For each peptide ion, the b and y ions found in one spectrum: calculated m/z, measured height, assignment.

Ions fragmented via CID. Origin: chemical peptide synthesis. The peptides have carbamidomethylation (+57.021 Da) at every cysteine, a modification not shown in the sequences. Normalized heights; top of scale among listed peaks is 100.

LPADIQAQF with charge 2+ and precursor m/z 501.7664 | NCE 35
166.086 [81] <y1>
211.144 [3] <b2>
282.181 [3] <b3>
294.145 [6] <y2>
365.182 [5] <y3>
397.208 [7] <b4>
493.241 [100] <y4>
510.292 [4] <b5>
606.325 [1] <y5>
638.351 [10] <b6>
709.388 [20] <b7>
721.352 [4] <y6>
792.389 [4] <y7>
837.446 [80] <b8>
889.441 [3] <y8>

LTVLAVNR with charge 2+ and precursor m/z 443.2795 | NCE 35
175.119 [5] <y1>
215.139 [34] <b2>
230.137 [1] <y4^2>
286.679 [1] <y5^2>
289.162 [17] <y2>
314.207 [14] <b3>
336.214 [20] <y6^2>
386.737 [4] <y7^2>
388.230 [60] <y3>
427.292 [42] <b4>
459.267 [91] <y4>
498.329 [31] <b5>
572.352 [81] <y5>
597.397 [8] <b6>
671.420 [100] <y6>
711.440 [2] <b7>
772.468 [6] <y7>

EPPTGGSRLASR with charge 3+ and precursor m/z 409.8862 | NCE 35
167.098 [1] <y3^2>
175.119 [1] <y1>
223.640 [2] <y4^2>
227.103 [1] <b2>
262.151 [3] <y2>
301.690 [2] <y5^2>
324.155 [1] <b3>
333.188 [9] <y3>
345.206 [3] <y6^2>
373.717 [29] <y7^2>
391.693 [3] <b8^2>
402.228 [28] <y8^2>
425.203 [1] <b4>
446.272 [11] <y4>
448.235 [1] <b9^2>
452.752 [12] <y9^2>
483.754 [1] <b10^2>
501.278 [100] <y10^2>
527.270 [1] <b11^2>
539.246 [1] <b6>
549.804 [1] <y11^2>
689.405 [1] <y6>
746.427 [1] <y7>

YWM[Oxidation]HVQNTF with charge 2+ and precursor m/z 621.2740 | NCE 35
267.134 [8] <y2>
350.150 [6] <b2>
367.160 [1] <b5^2>
373.185 [1] <y6^2>
381.177 [9] <y3>
431.189 [2] <b6^2>
488.211 [5] <b7^2>
497.185 [3] <b3>
509.235 [8] <y4>
538.735 [100] <b8^2>
608.304 [3] <y5>
634.244 [4] <b4>
733.313 [18] <b5>
745.363 [4] <y6>
861.371 [37] <b6>
892.398 [9] <y7>
975.414 [19] <b7>
1076.462 [6] <b8>
1078.477 [1] <y8>

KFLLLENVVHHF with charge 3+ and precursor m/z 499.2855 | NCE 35
152.076 [1] <y2^2>
166.086 [11] <y1>
195.131 [1] <b3^2>
220.606 [2] <y3^2>
270.140 [9] <y4^2>
276.171 [4] <b2>
303.145 [23] <y2>
308.215 [1] <b5^2>
319.674 [7] <y5^2>
376.696 [22] <y6^2>
389.255 [7] <b3>
429.758 [6] <b7^2>
440.204 [26] <y3>
441.217 [11] <y7^2>
479.292 [14] <b8^2>
497.759 [1] <y8^2>
502.339 [5] <b4>
539.273 [67] <y4>
554.301 [12] <y9^2>
597.356 [4] <b10^2>
610.843 [32] <y10^2>
615.423 [18] <b5>
638.341 [13] <y5>
665.885 [24] <b11^2>
684.377 [100] <y11^2>
744.465 [14] <b6>
752.384 [19] <y6>
858.508 [21] <b7>
881.426 [5] <y7>
957.577 [6] <b8>
994.510 [2] <y8>
1056.645 [1] <b9>
1107.595 [1] <y9>
1193.704 [1] <b10>

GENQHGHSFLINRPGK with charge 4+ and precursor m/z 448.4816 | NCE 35
147.113 [1] <y1>
187.071 [8] <b2>
191.115 [1] <y5^3>
204.134 [1] <y2>
229.148 [1] <y4^2>
254.109 [1] <b7^3>
283.120 [1] <b8^3>
283.620 [1] <b5^2>
286.169 [1] <y5^2>
301.114 [3] <b3>
301.187 [3] <y3>
312.130 [1] <b6^2>
315.527 [1] <y8^3>
332.142 [1] <b9^3>
342.711 [2] <y6^2>
344.538 [1] <y9^3>
369.837 [1] <b10^3>
380.660 [7] <b7^2>
390.224 [2] <y10^3>
399.253 [4] <y7^2>
407.532 [1] <b11^3>
409.232 [7] <y11^3>
424.176 [5] <b8^2>
429.173 [6] <b4>
454.918 [3] <y12^3>
457.288 [1] <y4>
472.787 [4] <y8^2>
497.580 [7] <b13^3>
497.604 [7] <y13^3>
497.710 [7] <b9^2>
516.303 [12] <y9^2>
529.931 [29] <b14^3>
535.618 [100] <y14^3>
548.938 [8] <b15^3>
554.252 [6] <b10^2>
566.232 [2] <b5>
571.331 [7] <y5>
584.833 [2] <y10^2>
610.794 [1] <b11^2>
613.344 [3] <y11^2>
623.253 [1] <b6>
667.815 [1] <b12^2>
681.873 [9] <y12^2>
684.415 [5] <y6>
760.312 [1] <b7>
794.392 [1] <b14^2>
797.499 [2] <y7>
867.445 [1] <y15^2>
944.568 [1] <y8>
994.413 [1] <b9>
1031.600 [1] <y9>
1168.659 [1] <y10>
1225.680 [1] <y11>

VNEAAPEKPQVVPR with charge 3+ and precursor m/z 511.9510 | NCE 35
175.119 [1] <y1>
186.124 [1] <y3^2>
214.119 [6] <b2>
272.172 [1] <y2>
343.161 [7] <b3>
348.214 [1] <y6^2>
371.240 [1] <y3>
412.261 [2] <y7^2>
414.198 [6] <b4>
420.217 [1] <b8^2>
470.309 [1] <y4>
476.782 [1] <y8^2>
485.235 [14] <b5>
525.309 [100] <y9^2>
532.772 [1] <b10^2>
560.827 [26] <y10^2>
582.288 [1] <b6>
582.306 [1] <b11^2>
596.346 [37] <y11^2>
598.367 [1] <y5>
631.841 [1] <b12^2>
660.867 [42] <y12^2>
680.367 [1] <b13^2>
695.420 [2] <y6>
711.331 [1] <b7>
717.889 [4] <y13^2>
823.515 [1] <y7>
839.426 [1] <b8>
936.479 [1] <b9>
952.557 [1] <y8>
1049.610 [1] <y9>

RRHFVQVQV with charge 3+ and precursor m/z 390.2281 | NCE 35
118.086 [5] <y1>
157.108 [1] <b2^2>
225.638 [1] <b3^2>
246.145 [2] <y2>
299.172 [2] <b4^2>
313.210 [3] <b2>
345.213 [1] <y3>
348.706 [2] <b5^2>
412.736 [10] <b6^2>
428.737 [1] <y7^2>
450.268 [1] <b3>
462.270 [33] <b7^2>
473.272 [1] <y4>
526.299 [100] <b8^2>
572.340 [1] <y5>
597.337 [1] <b4>
824.464 [1] <b6>

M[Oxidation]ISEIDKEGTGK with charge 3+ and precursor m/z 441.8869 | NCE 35
147.113 [1] <y1>
153.095 [1] <y3^2>
181.605 [1] <y4^2>
204.134 [1] <y2>
246.127 [1] <y5^2>
261.127 [8] <b2>
305.182 [1] <y3>
310.174 [11] <y6^2>
348.159 [1] <b3>
362.203 [8] <y4>
367.688 [22] <y7^2>
424.230 [27] <y8^2>
477.201 [2] <b4>
488.751 [4] <y9^2>
491.246 [6] <y5>
510.239 [1] <b9^2>
532.267 [100] <y10^2>
560.763 [1] <b10^2>
588.809 [18] <y11^2>
589.274 [12] <b11^2>
590.285 [2] <b5>
619.341 [2] <y6>
705.312 [2] <b6>
734.368 [2] <y7>
833.407 [1] <b7>
847.452 [1] <y8>
962.450 [1] <b8>
976.495 [1] <y9>
1019.471 [1] <b9>

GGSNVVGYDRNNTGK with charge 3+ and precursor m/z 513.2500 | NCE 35
147.113 [1] <y1>
202.082 [2] <b3>
204.134 [1] <y2>
267.138 [1] <y5^2>
305.182 [1] <y3>
316.125 [1] <b4>
345.188 [4] <y6^2>
402.702 [3] <y7^2>
415.194 [19] <b5>
419.225 [1] <y4>
484.233 [5] <y8^2>
512.744 [8] <y9^2>
514.262 [1] <b6>
533.268 [1] <y5>
560.263 [1] <b11^2>
562.278 [100] <y10^2>
571.283 [1] <b7>
611.812 [14] <y11^2>
617.284 [1] <b12^2>
667.808 [1] <b13^2>
668.834 [26] <y12^2>
689.369 [1] <y6>
696.319 [2] <b14^2>
712.350 [18] <y13^2>
734.347 [1] <b8>
740.861 [1] <y14^2>
804.396 [1] <y7>
849.374 [1] <b9>
967.459 [1] <y8>
1123.549 [1] <y10>